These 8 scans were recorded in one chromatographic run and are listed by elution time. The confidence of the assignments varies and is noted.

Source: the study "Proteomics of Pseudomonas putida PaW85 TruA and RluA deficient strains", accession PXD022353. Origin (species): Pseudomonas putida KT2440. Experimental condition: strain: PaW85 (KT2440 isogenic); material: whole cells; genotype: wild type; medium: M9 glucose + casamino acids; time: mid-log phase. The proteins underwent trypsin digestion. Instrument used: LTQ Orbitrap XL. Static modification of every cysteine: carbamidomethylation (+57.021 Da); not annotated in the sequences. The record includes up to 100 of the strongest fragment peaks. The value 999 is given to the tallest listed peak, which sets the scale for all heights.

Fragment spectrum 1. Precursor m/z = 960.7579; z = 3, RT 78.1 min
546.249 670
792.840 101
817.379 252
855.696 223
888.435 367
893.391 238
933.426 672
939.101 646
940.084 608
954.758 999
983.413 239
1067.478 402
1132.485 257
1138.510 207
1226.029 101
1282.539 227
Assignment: TTLNGEGLQHEDGHSHMM[Oxidation]AGTIPNCR via the M+1 peak (confidence 0.30); alternatively TTLNGEGLQHEDGHSHM[Oxidation]MAGTIPNCR via the M+1 peak (confidence 0.25); alternatively something unlisted (confidence 0.45)
Same sequence; the site is what is uncertain.
Fragment assignments (top candidate): {"y4": 546.249, "y14 2+": 792.840, "y8": 888.435, "precursor-NH3 3+": 954.758, "y17 2+": 983.413, "y20 2+": 1132.485, "y23 2+": 1282.539}

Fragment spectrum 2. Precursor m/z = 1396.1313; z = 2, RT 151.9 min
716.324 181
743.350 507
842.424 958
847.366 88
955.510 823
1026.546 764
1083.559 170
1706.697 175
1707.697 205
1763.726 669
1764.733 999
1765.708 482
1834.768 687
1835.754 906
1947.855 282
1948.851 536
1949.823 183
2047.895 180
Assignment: KGEAEEVVIAGPTCDSADIMYENYK via the M+2 peak (confidence 0.90)
Fragment assignments: {"y5": 716.324, "b7": 743.350, "b8": 842.424, "y6": 847.366, "b9": 955.510, "b10": 1026.546, "b11": 1083.559, "y14": 1706.697, "y14 isotope": 1707.697, "y15": 1763.726, "y15 isotope": 1764.733, "y16": 1834.768, "y17": 1947.855, "y17 isotope": 1948.851}

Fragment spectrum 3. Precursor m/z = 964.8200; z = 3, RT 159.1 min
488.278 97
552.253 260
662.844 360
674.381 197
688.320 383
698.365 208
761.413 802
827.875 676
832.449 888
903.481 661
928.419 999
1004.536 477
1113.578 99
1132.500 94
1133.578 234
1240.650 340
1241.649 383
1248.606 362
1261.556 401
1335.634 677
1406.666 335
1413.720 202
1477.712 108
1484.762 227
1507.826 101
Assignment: SILNVRDVSEQTAAASDETAASSVELAR via the M+2 peak (confidence 0.75); alternatively SIINVRDVSEQTAAASDETAASSVELAR via the M+2 peak (confidence 0.10)
These differ only by I and L, which have the same mass.
Fragment assignments (top candidate): {"y4": 488.278, "b12-H2O 2+": 662.844, "y6": 674.381, "b13-H2O 2+": 698.365, "y7": 761.413, "y8": 832.449, "y9": 903.481, "y10": 1004.536, "b10": 1113.578, "y11": 1133.578, "b11": 1241.649, "y12": 1248.606, "y13": 1335.634, "y14": 1406.666, "b13": 1413.720, "y15": 1477.712, "b14": 1484.762}

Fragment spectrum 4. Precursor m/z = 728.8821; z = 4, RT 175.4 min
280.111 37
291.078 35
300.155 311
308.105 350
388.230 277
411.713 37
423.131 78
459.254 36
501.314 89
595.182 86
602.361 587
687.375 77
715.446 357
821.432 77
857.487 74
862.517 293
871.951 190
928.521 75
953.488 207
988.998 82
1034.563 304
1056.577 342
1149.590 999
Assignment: AAGKHAQGTIAYTTSPVHTIEAFVNQAK via the M+1 peak (confidence 0.60); alternatively something unlisted (confidence 0.40)
Fragment assignments: {"b9 2+": 411.713, "b10-H2O 2+": 459.254, "y15 2+": 821.432, "y16 2+": 871.951, "y17 2+": 953.488, "y18 2+": 988.998}

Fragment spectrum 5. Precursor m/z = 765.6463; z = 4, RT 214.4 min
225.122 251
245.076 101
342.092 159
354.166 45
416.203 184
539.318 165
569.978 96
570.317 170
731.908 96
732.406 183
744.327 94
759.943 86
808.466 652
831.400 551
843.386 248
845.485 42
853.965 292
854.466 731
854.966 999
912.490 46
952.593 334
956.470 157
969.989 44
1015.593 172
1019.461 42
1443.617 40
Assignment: NSDGRVDVLEDENPGAFYKGPLALLVNR via the M+1 peak (confidence 0.60); alternatively something unlisted (confidence 0.40)
Fragment assignments: {"y15 3+": 539.318, "b7": 744.327, "y14 2+": 759.943, "y15 2+": 808.466, "b8": 843.386, "y9": 952.593, "b9": 956.470, "b13": 1443.617}

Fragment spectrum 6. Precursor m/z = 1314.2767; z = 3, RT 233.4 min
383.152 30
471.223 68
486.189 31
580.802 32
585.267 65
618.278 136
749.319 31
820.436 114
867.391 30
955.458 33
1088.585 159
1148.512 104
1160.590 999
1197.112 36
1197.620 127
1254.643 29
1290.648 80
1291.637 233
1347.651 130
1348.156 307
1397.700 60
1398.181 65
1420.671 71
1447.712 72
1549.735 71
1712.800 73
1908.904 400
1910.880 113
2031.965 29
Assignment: NENGAVIDAPSDADSYIGLEPVYEEMPGWSESTLGVK via the M+1 peak (confidence 0.90)
Fragment assignments: {"b5": 486.189, "y11 2+": 580.802, "b6": 585.267, "internal PVYEE": 618.278, "internal PVYEEM": 749.319, "y8": 820.436, "b9-NH3": 867.391, "y11": 1160.590, "y12": 1291.637, "y13": 1420.671, "y14": 1549.735, "y15": 1712.800, "y17": 1908.904}

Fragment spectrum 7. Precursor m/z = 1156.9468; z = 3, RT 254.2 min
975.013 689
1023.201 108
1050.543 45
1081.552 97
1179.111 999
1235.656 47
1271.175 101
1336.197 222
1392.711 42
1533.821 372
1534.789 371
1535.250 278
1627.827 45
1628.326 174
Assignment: VISTPADIEALPVPDPQKDLGYVMDAVSTIRR via the M+2 peak (confidence 0.60); alternatively something unlisted (confidence 0.40)
Fragment assignments: {"y17 2+": 975.013, "y21 2+": 1179.111, "y22 2+": 1235.656, "y23 2+": 1271.175, "y30 2+": 1627.827, "y30 2+ isotope": 1628.326}

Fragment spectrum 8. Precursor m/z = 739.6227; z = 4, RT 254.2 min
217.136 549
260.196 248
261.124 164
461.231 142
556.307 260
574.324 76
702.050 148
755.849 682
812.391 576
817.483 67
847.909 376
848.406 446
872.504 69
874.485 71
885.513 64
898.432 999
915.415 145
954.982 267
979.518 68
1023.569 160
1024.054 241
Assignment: MISSQEVGTLITALGCGIGREEYNIDK via the M+1 peak (confidence 0.60); alternatively something unlisted (confidence 0.40)
Fragment assignments: {"a2": 217.136, "y13 2+": 755.849, "y14 2+": 812.391, "y15 2+": 847.909, "y15 2+ isotope": 848.406, "y16 2+": 898.432, "b9-H2O": 915.415, "y17 2+": 954.982}